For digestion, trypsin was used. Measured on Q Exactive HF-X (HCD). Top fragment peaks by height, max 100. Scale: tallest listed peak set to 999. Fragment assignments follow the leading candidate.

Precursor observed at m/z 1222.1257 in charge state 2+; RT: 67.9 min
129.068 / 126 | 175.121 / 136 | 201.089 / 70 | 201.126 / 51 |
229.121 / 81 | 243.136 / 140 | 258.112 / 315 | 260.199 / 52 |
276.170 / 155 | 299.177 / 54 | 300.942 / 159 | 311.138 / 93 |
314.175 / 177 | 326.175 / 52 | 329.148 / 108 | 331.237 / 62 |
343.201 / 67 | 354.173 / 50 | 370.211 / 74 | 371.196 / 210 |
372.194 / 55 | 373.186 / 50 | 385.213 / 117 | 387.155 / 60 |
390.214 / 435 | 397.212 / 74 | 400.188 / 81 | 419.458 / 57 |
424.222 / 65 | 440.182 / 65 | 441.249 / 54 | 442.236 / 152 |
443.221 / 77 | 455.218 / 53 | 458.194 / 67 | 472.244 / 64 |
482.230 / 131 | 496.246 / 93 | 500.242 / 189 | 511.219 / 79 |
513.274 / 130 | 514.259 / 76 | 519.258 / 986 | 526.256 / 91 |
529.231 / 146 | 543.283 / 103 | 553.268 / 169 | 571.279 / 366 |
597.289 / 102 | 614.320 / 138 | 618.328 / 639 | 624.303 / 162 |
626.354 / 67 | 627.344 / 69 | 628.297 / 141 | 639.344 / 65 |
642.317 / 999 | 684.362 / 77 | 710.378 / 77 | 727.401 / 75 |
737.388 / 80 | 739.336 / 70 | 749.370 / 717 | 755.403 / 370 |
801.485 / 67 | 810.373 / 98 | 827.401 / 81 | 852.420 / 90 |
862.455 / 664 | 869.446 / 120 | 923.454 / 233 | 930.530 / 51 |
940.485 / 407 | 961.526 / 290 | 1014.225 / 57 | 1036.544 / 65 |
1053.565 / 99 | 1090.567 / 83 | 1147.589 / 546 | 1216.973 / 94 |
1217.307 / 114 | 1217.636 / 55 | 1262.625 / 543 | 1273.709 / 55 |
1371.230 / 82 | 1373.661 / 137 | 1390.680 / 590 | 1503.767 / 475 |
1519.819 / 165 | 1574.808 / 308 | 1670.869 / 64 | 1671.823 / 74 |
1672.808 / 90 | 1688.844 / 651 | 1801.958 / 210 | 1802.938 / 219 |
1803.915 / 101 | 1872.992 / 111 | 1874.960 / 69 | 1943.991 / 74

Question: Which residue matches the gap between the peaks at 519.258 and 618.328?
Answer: The match is valine (V): gap 99.070, residue mass 99.068.

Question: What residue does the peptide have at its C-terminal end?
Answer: That is arginine (R).

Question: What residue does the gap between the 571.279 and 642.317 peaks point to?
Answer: A residue mass of 71.037, that of alanine (A), matches the observed gap of 71.038.

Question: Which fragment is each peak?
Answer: y1 175.121, y2 276.170, y3 390.214, y4 519.258, y5 618.328, y6 749.370, y7 862.455, y8 961.526, y9 1090.567, y10 1147.589, y11 1262.625, y12 1390.680, y13 1503.767, y14 1574.808, y15 1688.844, b2 129.068, b3 258.112, b4 371.196, b5 500.242, b6 571.279, b7 642.317, b8 755.403, b9 869.446, b10 940.485, b11 1053.565, y3-NH3 373.186, y12-NH3 1373.661, y15-NH3 1671.823, b5-H2O 482.230, b6-H2O 553.268, b7-H2O 624.303, b8-H2O 737.388, b9-NH3 852.420, b10-NH3 923.454, b11-NH3 1036.544, a4 343.201, a5 472.244, a6 543.283, a7 614.320, int. AE 201.089, int. EV-CO 201.126, int. EV 229.121, int. EL 243.136, int. AIN 299.177, int. AEL 314.175, int. AAIN 370.211, int. LEAA 385.213, int. AELE 443.221

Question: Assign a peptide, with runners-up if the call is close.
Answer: {"GAELEAAINALQDGEVLMVENTR": "99%"}

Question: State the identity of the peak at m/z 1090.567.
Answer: Assignment for m/z 1090.567: y9, i.e. the last 9 residues (EVLMVENTR), charge 1+.

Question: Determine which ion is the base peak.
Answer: The annotation at m/z 642.317 is b7, which stands for the first 7 residues (GAELEAA), charge 1+.